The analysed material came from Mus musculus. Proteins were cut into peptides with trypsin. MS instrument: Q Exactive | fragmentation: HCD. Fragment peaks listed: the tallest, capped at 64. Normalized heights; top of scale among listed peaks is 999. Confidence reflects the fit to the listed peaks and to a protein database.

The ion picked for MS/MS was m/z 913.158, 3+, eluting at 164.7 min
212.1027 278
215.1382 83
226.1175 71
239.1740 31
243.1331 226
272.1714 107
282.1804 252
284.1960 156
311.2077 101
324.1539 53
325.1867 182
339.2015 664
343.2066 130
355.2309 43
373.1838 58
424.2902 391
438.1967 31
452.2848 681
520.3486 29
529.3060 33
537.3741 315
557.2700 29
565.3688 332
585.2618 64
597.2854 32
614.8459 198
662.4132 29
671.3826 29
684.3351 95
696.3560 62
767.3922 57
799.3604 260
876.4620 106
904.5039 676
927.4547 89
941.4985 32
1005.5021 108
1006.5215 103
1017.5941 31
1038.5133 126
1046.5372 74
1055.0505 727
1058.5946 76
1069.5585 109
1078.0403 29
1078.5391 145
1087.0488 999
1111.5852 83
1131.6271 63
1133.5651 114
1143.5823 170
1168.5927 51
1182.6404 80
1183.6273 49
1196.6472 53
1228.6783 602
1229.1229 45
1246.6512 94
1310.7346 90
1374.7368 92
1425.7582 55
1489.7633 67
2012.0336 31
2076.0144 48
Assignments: 272.1714 y2 +PR | 343.2066 y3 +A | 529.3060 y5 +SV | 876.4620 y8 +SLM(+15.99) | 1005.5021 y9 +E | 1133.5651 y10 +Q | 1246.6512 y11 +L | 1374.7368 y12 +K | 1489.7633 y13 +D | 2076.0144 y18 | 1038.5133 y18²⁺ | 1087.0488 y19²⁺ +P | 1143.5823 y20²⁺ +L | 282.1804 b3 +PAL | 339.2015 b4 +G | 452.2848 b5 +I | 565.3688 b6 +L | 662.4132 b7 +P | 941.4985 y9-CH4SO | 1069.5585 y10-CH4SO | 1182.6404 y11-CH4SO | 1310.7346 y12-CH4SO | 1425.7582 y13-CH4SO | 2012.0336 y18-CH4SO | 1006.5215 y18-CH4SO²⁺ | 1055.0505 y19-CH4SO²⁺ | 1078.0403 y19-H2O²⁺ | 1078.5391 y19-NH3²⁺ | 1111.5852 y20-CH4SO²⁺ | 1131.6271 b11-H2O | 311.2077 a4 | 424.2902 a5 | 537.3741 a6 | 284.1960 internal LGI | 324.1539 internal PPE | 355.2309 internal ALGI | 438.1967 internal PPEN | 585.2618 internal PPENF | 684.3351 internal PPENFV
Ranking:
1. PALGILPPENFVDKLQESLM(+15.99)SVAPR - 99%
Modified residues: oxidation on M20
Molecular formula: C123H201N31O37S
Backbone bonds with an ion: 14 of 24
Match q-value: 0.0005
From protein: 4-aminobutyrate aminotransferase, mitochondrial (Abat, P61922)
Observed mass: 2736.452 Da